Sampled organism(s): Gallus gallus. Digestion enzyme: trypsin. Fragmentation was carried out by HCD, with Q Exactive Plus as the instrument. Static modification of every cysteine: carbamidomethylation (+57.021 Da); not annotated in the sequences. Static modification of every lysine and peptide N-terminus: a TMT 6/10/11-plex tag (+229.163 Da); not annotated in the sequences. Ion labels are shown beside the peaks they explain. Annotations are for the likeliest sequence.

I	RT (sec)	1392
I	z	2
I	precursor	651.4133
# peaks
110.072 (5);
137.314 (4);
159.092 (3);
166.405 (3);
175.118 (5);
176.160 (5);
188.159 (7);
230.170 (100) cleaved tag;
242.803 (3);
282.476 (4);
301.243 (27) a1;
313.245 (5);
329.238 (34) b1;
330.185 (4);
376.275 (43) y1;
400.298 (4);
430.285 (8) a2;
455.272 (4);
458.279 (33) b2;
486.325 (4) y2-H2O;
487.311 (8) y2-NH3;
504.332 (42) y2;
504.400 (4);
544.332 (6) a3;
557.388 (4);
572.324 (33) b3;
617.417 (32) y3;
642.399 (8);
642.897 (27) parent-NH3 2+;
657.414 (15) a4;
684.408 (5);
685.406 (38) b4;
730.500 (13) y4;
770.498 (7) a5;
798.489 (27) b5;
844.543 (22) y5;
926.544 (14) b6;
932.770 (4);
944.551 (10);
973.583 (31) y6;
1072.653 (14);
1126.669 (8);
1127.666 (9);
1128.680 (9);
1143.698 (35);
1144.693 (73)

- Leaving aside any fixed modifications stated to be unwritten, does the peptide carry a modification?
  None to report.

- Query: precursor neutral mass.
  In daltons, 1300.812, from (m/z − 1.00728) × 2.

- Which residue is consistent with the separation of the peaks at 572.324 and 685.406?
  The separation is 113.082, consistent with leucine or isoleucine (L/I) at residue mass 113.084.

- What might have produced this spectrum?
  1. VENLIQK [very strong, 99%]

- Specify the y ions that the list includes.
  y1, y2, y3, y4, y5 and y6.

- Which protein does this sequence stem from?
  Phosphatidylinositol transfer protein beta isoform (RCJMB04_22n3, Q5ZIY2), residues 209 to 215 (other genes whose proteins hold it: 1).

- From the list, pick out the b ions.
  b1, b2, b3, b4, b5 and b6.

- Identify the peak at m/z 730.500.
  The ion observed at m/z 730.500 is y4. It represents the last 4 residues (LIQK), charge 1+.